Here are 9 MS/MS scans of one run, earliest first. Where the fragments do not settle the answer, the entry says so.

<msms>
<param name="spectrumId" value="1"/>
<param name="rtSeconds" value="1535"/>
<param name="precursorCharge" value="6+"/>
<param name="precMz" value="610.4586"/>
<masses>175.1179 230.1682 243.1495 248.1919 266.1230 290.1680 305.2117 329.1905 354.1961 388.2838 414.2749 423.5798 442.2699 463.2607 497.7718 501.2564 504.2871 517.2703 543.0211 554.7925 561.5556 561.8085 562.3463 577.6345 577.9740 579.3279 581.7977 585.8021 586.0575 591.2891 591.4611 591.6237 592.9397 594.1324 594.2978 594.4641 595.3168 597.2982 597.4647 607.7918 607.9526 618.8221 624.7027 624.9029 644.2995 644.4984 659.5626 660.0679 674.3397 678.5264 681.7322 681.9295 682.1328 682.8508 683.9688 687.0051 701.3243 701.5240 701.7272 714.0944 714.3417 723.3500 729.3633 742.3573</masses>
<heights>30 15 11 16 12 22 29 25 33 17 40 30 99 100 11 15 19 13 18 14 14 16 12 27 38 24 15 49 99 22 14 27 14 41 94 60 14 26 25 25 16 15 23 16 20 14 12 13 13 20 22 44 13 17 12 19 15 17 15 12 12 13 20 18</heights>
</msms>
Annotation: 175.12 y1 +R; 329.19 y3 +PG; 243.15 y4^2 +R; 463.26 y8^2; 442.27 b1 +[+304.2071]-H; 579.33 b2 +H; 290.17 b2^2; 354.20 b3^2 +Q; 423.58 b5^3 +EK[+304.2071]; 504.29 b7^3 +LE; 595.32 b10^3 +ASD; 687.01 b12^3 +C[+57.0215]D; 497.77 y9-98^2; 554.79 y10-98^2; 618.82 y11-98^2; 682.85 y12-98^2; 414.27 a1; 594.13 parent-98^6; 305.21 tag ion; 594.30 parent-98^6 iso1; 594.46 parent-98^6 iso2
Match: [+304.2071]-HHQEK[+304.2071]LEASDC[+57.0215]DHQQNS[+79.9663]PTLERPGR (firm, 98%)
Theoretical neutral mass: 3656.7401 Da
Explained intensity: 46%
Source protein: Nicotinamide/nicotinic acid mononucleotide adenylyltransferase 1 (NMNAT1, Q9HAN9)
Residues: 101-125

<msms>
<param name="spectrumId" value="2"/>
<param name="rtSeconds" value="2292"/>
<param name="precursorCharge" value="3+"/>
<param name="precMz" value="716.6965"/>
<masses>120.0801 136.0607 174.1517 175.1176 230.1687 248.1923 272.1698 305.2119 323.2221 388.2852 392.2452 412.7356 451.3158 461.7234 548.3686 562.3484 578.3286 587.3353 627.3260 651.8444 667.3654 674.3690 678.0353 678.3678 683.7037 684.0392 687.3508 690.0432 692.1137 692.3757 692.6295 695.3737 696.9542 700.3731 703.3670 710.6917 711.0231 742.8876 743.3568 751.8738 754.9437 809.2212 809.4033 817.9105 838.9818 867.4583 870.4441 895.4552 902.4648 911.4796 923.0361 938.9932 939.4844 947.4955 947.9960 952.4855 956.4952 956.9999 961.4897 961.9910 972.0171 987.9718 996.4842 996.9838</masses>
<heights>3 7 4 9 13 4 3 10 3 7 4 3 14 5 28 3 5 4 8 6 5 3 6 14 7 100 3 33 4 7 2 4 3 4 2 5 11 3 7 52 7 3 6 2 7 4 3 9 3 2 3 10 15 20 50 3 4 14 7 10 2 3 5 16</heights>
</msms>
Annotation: 451.32 y1 +K[+304.2071]; 548.37 y2 +P; 895.46 b5; 952.49 b6 +G; 651.84 b9^2 +PPR; 578.33 y8-98^2; 751.87 b11-98^2; 867.46 a5; 684.04 parent-98^3; 710.69 parent-18^3; 711.02 parent-17^3; 305.21 tag ion
Match: [+304.2071]-RMSSEGPPRMS[+79.9663]PK[+304.2071] (good, 90%)
Theoretical neutral mass: 2147.0878 Da
Explained intensity: 39%

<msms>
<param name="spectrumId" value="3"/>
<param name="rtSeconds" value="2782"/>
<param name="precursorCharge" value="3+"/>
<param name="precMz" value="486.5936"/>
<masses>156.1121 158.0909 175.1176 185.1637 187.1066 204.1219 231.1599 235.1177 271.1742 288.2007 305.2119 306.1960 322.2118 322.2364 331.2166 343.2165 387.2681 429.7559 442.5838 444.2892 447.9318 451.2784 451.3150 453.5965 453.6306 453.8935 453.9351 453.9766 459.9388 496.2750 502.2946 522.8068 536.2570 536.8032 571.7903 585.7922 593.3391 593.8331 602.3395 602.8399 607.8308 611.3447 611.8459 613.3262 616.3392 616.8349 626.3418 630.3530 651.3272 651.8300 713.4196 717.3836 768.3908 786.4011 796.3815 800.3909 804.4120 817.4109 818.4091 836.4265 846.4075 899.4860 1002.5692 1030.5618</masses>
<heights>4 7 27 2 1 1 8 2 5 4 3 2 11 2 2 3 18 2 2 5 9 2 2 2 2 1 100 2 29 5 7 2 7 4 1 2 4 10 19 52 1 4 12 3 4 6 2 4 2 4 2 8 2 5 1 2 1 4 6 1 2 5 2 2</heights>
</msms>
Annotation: 175.12 y1 +R; 288.20 y2 +L; 387.27 y3 +V; 502.29 y4 +D; 630.35 y5 +Q; 717.38 y6 +S; 231.16 b1^2 +[+304.2071]-R; 536.26 b6^2; 585.79 b7^2 +V; 158.09 y1-17; 271.17 y2-17; 613.33 y5-17; 786.40 y7-98; 899.49 y8-98; 322.21 b3-98^2; 429.76 b5-98^2; 536.80 b7-98^2; 593.34 b8-98^2; 453.94 parent-98^3; 305.21 tag ion
Match: [+304.2071]-RLS[+79.9663]SQDVLR (good, 95%)
Theoretical neutral mass: 1456.7724 Da
Explained intensity: 51%
Source protein: Histone acetyltransferase KAT6A (KAT6A, Q92794)
Residues: 1087-1095

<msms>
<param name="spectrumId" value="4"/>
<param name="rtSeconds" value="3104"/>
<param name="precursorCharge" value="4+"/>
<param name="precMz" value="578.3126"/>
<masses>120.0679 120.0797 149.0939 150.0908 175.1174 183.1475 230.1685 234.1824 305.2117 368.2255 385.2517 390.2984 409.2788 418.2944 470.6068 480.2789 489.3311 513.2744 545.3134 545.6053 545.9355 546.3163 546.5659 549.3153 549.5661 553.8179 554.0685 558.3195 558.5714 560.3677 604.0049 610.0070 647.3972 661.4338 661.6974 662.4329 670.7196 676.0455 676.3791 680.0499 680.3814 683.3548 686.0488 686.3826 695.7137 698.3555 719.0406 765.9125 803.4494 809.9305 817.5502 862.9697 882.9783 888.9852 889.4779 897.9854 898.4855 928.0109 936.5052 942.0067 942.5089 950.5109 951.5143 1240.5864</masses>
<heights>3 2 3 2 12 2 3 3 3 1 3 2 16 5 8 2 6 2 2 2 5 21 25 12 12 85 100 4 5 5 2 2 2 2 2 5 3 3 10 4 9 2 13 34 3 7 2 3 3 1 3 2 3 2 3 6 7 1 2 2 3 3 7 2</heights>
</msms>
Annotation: 175.12 y1 +R; 385.25 y3 +PI; 817.55 y4 +K[+304.2071]; 409.28 y4^2; 553.82 y7^2 +SSD; 470.61 y9^3 +FR; 418.29 b1 +[+304.2071]-I; 489.33 b2 +A; 560.37 b3 +A; 647.40 b4 +S; 368.23 y3-17; 545.31 y7-17^2; 897.99 y14-98^2; 803.45 b6-98; 950.51 b7-98; 698.36 b11-98^2; 390.30 a1; 120.08 imm F; 305.21 tag ion; 898.49 y14-98^2 iso1
Match: [+304.2071]-IAASS[+79.9663]SFRSSDK[+304.2071]PIR (tentative, 40%); [+304.2071]-IAASSS[+79.9663]FRSSDK[+304.2071]PIR (speculative, 35%); [+304.2071]-IAASSSFRS[+79.9663]SDK[+304.2071]PIR (speculative, 10%); [+304.2071]-IAASSSFRSS[+79.9663]DK[+304.2071]PIR (speculative, 5%)
Source protein: Endophilin-A2 (SH3GL1, Q99961)
Residues: 283-297

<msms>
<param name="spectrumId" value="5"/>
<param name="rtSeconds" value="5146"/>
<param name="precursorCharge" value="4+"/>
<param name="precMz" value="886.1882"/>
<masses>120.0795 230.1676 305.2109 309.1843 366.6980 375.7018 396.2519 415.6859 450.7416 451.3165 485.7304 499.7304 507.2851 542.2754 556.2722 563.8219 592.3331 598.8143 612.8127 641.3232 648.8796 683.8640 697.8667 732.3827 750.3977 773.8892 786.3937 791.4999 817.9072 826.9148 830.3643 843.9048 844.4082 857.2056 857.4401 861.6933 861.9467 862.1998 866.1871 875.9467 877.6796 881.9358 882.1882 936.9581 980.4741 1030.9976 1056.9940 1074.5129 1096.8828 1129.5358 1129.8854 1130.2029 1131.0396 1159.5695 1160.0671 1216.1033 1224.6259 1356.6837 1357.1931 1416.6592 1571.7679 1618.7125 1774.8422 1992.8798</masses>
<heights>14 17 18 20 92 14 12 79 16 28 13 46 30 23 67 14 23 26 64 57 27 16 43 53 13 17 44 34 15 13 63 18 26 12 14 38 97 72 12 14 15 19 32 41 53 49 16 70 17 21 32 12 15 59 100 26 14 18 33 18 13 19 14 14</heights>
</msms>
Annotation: 451.32 y1 +K[+304.2071]; 791.50 y4 +PSR; 396.25 y4^2; 786.39 y11^2; 843.90 y12^2 +D; 936.96 y14^2 +VS; 980.47 y15^2 +S; 1031.00 y16^2 +T; 1074.51 y17^2 +S; 1159.57 y19^2 +GL; 1216.10 y20^2 +I; 1356.68 y23^2 +PAL; 830.36 b4; 415.69 b4^2; 499.73 b6^2 +PA; 556.27 b7^2 +L; 1224.63 b8 +I; 612.81 b8^2; 641.32 b9^2 +G; 697.87 b10^2 +L; 309.18 b3-98^2; 732.38 b4-98; 366.70 b4-98^2; 450.74 b6-98^2; 507.29 b7-98^2; 563.82 b8-98^2; 592.33 b9-98^2; 648.88 b10-98^2; 826.91 b13-17^2; 875.95 b14-18^2; 861.69 parent-98^4; 881.94 parent-17^4; 120.08 imm F; 305.21 tag ion; 844.41 y12^2 iso1; 861.95 parent-98^4 iso1; 862.20 parent-98^4 iso2; 882.19 parent-17^4 iso1; 1160.07 y19^2 iso1; 1357.19 y23^2 iso1
Match: [+304.2071]-RS[+79.9663]SDPALIGLSTSVSDSNFSSEEPSRK[+304.2071] (fair, 70%); [+304.2071]-RSS[+79.9663]DPALIGLSTSVSDSNFSSEEPSRK[+304.2071] (speculative, 30%)
Source protein: Partitioning defective 3 homolog (PARD3, Q8TEW0)
Residues: 142-168

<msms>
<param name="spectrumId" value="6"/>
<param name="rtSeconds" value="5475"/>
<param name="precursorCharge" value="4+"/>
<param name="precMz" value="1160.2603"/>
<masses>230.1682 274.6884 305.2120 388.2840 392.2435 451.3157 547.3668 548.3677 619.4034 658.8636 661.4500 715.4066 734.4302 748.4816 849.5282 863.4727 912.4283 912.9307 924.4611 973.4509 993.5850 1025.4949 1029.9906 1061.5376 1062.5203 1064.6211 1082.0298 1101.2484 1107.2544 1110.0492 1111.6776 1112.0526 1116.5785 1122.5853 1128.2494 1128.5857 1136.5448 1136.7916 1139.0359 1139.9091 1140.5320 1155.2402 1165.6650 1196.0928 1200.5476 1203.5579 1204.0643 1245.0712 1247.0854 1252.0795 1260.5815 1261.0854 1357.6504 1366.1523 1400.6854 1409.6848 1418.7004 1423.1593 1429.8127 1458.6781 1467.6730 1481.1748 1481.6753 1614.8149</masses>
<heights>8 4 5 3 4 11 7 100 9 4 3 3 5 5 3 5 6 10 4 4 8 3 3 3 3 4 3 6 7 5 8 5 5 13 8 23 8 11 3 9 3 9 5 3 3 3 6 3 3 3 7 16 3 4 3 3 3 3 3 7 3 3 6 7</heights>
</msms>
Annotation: 451.32 y1 +K[+304.2071]; 548.37 y2 +P; 274.69 y2^2; 619.40 y3 +A; 734.43 y4 +D; 863.47 y5 +E; 1061.54 b6; 912.43 b12^2; 1139.04 b16^2; 1203.56 b17^2 +E; 1260.58 b18^2 +N; 1423.16 b21^2 +PLD; 1252.08 b18-17^2; 305.21 tag ion; 912.93 b12^2 iso1; 1204.06 b17^2 iso1; 1261.09 b18^2 iso1
Match: [+304.2071]-QQLEEEEENFSRPQIDENPLDDNS[+79.9663]EEEM[+15.9949]EDAPK[+304.2071] (good, 90%)
Theoretical neutral mass: 4637.0409 Da
Explained intensity: 44%
Source protein: DnaJ homolog subfamily C member 21 (DNAJC21, Q5F1R6)
Residues: 347-379

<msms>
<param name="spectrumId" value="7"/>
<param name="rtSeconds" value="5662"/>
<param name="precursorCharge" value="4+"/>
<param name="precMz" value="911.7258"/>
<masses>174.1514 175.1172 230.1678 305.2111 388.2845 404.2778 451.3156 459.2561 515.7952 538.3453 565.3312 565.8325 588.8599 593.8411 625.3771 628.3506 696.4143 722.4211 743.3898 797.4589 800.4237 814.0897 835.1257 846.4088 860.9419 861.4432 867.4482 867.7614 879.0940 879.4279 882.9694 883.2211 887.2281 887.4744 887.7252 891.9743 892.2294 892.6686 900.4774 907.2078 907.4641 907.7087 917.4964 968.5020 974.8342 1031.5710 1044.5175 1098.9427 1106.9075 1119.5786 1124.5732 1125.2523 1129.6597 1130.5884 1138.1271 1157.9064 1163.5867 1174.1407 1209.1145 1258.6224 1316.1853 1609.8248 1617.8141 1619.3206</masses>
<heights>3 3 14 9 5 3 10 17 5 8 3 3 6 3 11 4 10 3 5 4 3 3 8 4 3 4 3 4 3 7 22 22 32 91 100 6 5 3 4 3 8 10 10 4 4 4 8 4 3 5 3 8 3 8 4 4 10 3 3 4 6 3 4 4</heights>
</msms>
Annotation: 451.32 y1 +K[+304.2071]; 538.35 y2 +S; 625.38 y3 +S; 696.41 y4 +A; 797.46 y5 +T; 1044.52 y7 +SC[+57.0215]; 860.94 y10^2 +K[+304.2071]ED; 917.50 b5; 459.26 b5^2; 515.80 b6^2 +L; 1129.66 b7 +V; 565.33 b7^2; 593.84 b8^2 +G; 867.45 b17^3; 1209.11 y17-98^2; 900.48 b5-17; 628.35 b9-98^2; 743.39 b11-98^2; 800.42 b12-98^2; 887.23 parent-98^4; 907.21 parent-18^4; 907.46 parent-17^4; 305.21 tag ion; 565.83 b7^2 iso1; 861.44 y10^2 iso1; 887.47 parent-98^4 iso1; 887.73 parent-98^4 iso2; 907.71 parent-17^4 iso1
Match: [+304.2071]-RLNNDLVGS[+79.9663]TENLLK[+304.2071]EDSC[+57.0215]TASSK[+304.2071] (good, 95%)
Theoretical neutral mass: 3642.8746 Da
Explained intensity: 64%

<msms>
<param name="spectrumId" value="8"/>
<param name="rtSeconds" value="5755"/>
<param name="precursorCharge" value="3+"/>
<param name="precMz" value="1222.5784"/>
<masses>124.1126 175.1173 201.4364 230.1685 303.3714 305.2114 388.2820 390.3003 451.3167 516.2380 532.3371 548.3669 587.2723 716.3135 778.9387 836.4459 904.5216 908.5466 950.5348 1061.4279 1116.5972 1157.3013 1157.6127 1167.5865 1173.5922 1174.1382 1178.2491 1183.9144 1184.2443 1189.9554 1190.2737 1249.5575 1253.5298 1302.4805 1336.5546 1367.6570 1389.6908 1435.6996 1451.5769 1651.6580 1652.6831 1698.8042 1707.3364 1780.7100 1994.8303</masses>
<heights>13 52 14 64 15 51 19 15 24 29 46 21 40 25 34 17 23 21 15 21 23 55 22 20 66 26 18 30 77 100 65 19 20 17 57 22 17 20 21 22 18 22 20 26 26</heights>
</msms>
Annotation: 175.12 y1 +R; 516.24 y4 +PED; 587.27 y5 +A; 716.31 y6 +E; 1061.43 y9 +ETD; 1336.55 y12 +GAF; 1451.58 y13 +D; 1651.66 y15 +AE; 1780.71 y16 +E; 1994.83 y18 +TL; 778.94 b9^2; 836.45 b10^2 +D; 1367.66 b20^2; 532.34 b5-98^2; 1116.60 b16-98^2; 390.30 a1; 305.21 tag ion
Match: [+304.2071]-IK[+304.2071]GSS[+79.9663]PGIQDTLEAEDGAFETDEAPEDR (fair, 70%); [+304.2071]-IK[+304.2071]GS[+79.9663]SPGIQDTLEAEDGAFETDEAPEDR (speculative, 20%)
Source protein: WD repeat-containing protein 3 (WDR3, Q9UNX4)
Residues: 237-264

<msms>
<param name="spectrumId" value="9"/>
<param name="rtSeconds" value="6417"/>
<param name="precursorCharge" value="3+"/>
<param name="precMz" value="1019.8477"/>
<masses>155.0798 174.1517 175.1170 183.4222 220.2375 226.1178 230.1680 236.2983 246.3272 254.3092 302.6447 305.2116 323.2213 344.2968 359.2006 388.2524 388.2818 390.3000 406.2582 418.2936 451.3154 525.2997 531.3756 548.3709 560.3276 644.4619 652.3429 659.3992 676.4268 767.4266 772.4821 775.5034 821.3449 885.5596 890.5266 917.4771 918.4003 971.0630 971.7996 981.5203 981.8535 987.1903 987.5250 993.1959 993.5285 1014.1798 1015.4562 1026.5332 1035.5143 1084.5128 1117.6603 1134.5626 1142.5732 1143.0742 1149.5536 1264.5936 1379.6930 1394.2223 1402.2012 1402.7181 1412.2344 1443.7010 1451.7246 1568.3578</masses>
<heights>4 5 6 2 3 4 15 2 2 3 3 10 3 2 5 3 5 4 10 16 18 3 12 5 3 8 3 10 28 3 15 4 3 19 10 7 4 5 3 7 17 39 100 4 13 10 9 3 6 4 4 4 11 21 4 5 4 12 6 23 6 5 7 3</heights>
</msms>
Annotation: 451.32 y1 +K[+304.2071]; 676.43 y3 +PQ; 1084.51 y16^2; 418.29 b1 +[+304.2071]-L; 531.38 b2 +I; 644.46 b3 +I; 775.50 b4 +M; 890.53 b5 +D; 1117.66 b7 +NL; 659.40 y3-17; 1035.51 b16-17^2; 1142.57 b18-98^2; 390.30 a1; 987.19 parent-98^3; 1014.18 parent-17^3; 305.21 tag ion; 987.53 parent-98^3 iso1; 1143.07 b18-98^2 iso1
Match: [+304.2071]-LIIMDNLGPEQERDTGQS[+79.9663]PQK[+304.2071] (good, 85%); [+304.2071]-LIIMDNLGPEQERDT[+79.9663]GQSPQK[+304.2071] (speculative, 5%)
Theoretical neutral mass: 3056.5499 Da
Explained intensity: 53%
Source protein: Signal-induced proliferation-associated 1-like protein 3 (SIPA1L3, O60292)
Residues: 1517-1537

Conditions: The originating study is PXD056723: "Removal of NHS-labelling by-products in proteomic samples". Species in the dataset: Homo sapiens and Bos taurus. The study develops a post-labelling treatment to reverse over-labelling of serine, threonine and tyrosine residues by NHS-ester isobaric (TMT) reagents, aiming to improve identification and quantitation. A BSA/casein digest was treated with methanol, ammonium hydroxide, hydroxylamine or methylamine, and TMTpro-labelled Expi293 human cell peptides were quenched with Tris, hydroxylamine or methylamine, then pooled and phospho-enriched to test compatibility with phosphopeptides. The proteins had been digested by trypsin. Instrument: Orbitrap Ascend; fragmentation: HCD.